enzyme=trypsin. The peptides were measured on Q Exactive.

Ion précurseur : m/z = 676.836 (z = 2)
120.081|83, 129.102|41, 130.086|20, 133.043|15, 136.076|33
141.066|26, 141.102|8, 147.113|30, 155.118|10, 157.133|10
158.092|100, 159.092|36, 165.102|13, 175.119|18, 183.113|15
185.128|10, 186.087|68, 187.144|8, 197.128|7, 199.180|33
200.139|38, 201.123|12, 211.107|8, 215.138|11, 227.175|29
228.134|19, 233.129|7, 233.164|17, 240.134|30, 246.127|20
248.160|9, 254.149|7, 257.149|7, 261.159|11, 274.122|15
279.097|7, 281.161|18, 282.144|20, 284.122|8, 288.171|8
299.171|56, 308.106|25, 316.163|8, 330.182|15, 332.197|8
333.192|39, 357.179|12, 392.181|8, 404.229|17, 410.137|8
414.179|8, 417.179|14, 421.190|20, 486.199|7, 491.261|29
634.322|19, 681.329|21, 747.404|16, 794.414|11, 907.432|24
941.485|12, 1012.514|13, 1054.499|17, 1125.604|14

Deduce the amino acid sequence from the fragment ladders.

The precursor is at m/z 676.836, its charge is 2+, and its neutral mass is 1351.657 Da.

y series, read from the C-terminus, beginning at water plus a proton (19.018):
y1 147.113: +128.095 = K
y2 333.192: +186.079 = W
y3 404.229: +71.037 = A
y4 491.261: +87.032 = S
y5 634.322: +143.061 = E(+14.02)
y6 747.404: +113.082 = L/I
y7 907.432: +160.028 = C(+57.02)
y8 1054.499: +147.067 = F
End of the y ladder to MH+: 298.17 = a gap of unknown composition

b ions, from the N-terminus, starting at a proton (1.007):
b2 186.087: +185.080 = a gap (could be A + N, or G + Q, in either order)
b3 299.171: +113.084 = L/I

The steps fix [185.080]LFC(cam)LE(me)SAWK, where a mass stands for residues that they leave open. L is written for L/I.

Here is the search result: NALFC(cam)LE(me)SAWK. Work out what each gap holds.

185.080 = NA (calculated 185.080)
Whole peptide: calculated 1351.659 Da, measured 1351.657.

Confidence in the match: fairly high, 90%
Peak annotations:
- 120.081: Imm-F
- 129.102: y_1-H2O
- 130.086: y_1-NH3
- 133.043: Imm-C(cam)
- 147.113: y_1
- 157.133: int AL-CO
- 158.092: a_2
- 159.092: Imm-W
- 185.128: int AL
- 186.087: b_2
- 233.164: int LF-CO
- 246.127: int C(cam)L-CO
- 257.149: int LE(me)
- 261.159: int LF
- 274.122: int C(cam)L
- 281.161: b_3-H2O
- 282.144: b_3-NH3
- 299.171: b_3
- 308.106: int FC(cam)
- 316.163: y_2-NH3
- 332.197: int ALF
- 333.192: y_2
- 404.229: y_3
- 417.179: int C(cam)LE(me)
- 421.190: int LFC(cam)
- 491.261: y_4
- 634.322: y_5
- 747.404: y_6
- 907.432: y_7
- 1054.499: y_8